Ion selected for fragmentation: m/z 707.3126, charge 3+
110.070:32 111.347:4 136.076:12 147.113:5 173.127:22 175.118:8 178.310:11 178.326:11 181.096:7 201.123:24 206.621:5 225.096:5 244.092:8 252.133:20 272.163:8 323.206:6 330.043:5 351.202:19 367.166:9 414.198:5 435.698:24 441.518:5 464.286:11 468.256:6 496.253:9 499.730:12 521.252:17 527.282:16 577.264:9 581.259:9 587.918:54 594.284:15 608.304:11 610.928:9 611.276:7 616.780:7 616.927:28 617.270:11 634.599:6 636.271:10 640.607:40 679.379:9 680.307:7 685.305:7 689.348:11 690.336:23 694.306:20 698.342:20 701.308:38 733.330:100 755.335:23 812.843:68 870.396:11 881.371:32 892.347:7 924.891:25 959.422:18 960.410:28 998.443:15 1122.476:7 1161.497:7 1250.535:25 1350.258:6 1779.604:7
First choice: SLASHDGGYAYGAHPDQSMR (0.99)
Elemental formula: C89H130N28O31S
Explained intensity: 68%
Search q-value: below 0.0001
Taxon: Rhodotorula toruloides
Fragment matches:
110.070 32 immonium H
111.347 4 none
136.076 12 immonium Y
147.113 5 none
173.127 22 a2
175.118 8 y1
178.310 11 none
178.326 11 none
181.096 7 none
201.123 24 b2
206.621 5 none
225.096 5 int(SH)
244.092 8 int(DQ)
252.133 20 none
272.163 8 b3
323.206 6 none
330.043 5 none
351.202 19 none
367.166 9 y6^2
414.198 5 none
435.698 24 y7^2
441.518 5 none
464.286 11 none
468.256 6 a5
496.253 9 b5
499.730 12 y9^2
521.252 17 y4
527.282 16 none
577.264 9 none
581.259 9 y10^2
587.918 54 none
594.284 15 none
608.304 11 none
610.928 9 none
611.276 7 b6
616.780 7 y11^2
616.927 28 y17^3
617.270 11 none
634.599 6 none
636.271 10 y5
640.607 40 y18^3
679.379 9 none
680.307 7 none
685.305 7 b14-H2O^2
689.348 11 none
690.336 23 none
694.306 20 b14^2
698.342 20 none
701.308 38 precursor-H2O^3
733.330 100 y6
755.335 23 y14^2
812.843 68 y15^2
870.396 11 y7
881.371 32 y16^2
892.347 7 none
924.891 25 y17^2
959.422 18 b10
960.410 28 y18^2
998.443 15 y9
1122.476 7 b11
1161.497 7 y10
1250.535 25 b13
1350.258 6 none
1779.604 7 none

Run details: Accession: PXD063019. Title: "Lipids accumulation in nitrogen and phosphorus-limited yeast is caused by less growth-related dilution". Species in the dataset: Yarrowia lipolytica and Rhodotorula toruloides. Sample conditions: strain: IFO0880; material: cells; method: label-free data-dependent acquisition, Orbitrap Fusion Lumos. Proteolytic enzyme: trypsin. Fragmentation by HCD.